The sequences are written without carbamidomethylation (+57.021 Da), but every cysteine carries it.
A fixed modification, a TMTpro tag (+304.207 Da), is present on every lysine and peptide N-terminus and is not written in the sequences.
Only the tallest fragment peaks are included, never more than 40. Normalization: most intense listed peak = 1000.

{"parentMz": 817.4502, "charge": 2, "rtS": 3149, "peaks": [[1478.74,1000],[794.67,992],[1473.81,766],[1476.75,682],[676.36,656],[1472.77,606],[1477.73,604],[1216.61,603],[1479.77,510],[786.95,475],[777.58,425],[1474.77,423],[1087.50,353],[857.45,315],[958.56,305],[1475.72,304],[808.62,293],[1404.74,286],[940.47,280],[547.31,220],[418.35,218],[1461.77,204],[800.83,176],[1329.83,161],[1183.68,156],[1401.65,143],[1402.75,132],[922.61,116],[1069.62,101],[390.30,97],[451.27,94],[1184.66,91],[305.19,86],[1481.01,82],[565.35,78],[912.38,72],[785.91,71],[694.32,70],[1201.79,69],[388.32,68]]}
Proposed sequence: LEETYT[Formyl]NK (prob. 0.90)
Modifications: formylation on T6 | Monoisotopic mass: 1632.8856 Da | Cleavages seen: 7 of 7 | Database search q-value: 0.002 | Organism: Mus musculus | Neutral mass: 1632.886 Da
Explained peaks: 451.27: y1, 565.35: y2, 694.32: y3, 857.45: y4, 958.56: y5, 1087.50: y6, 1216.61: y7, 418.35: b1, 547.31: b2, 676.36: b3, 940.47: b5, 1069.62: b6, 1183.68: b7, 922.61: b5-18, 390.30: a1, 912.38: a5, 808.62: prec-18^2+, 1184.66: b7 isotope

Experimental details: The sample under study is from Mus musculus. The proteins were cleaved with trypsin. Fragmentation by CID; spectra measured on Orbitrap Eclipse. Fragment m/z values are accurate only to about 0.5.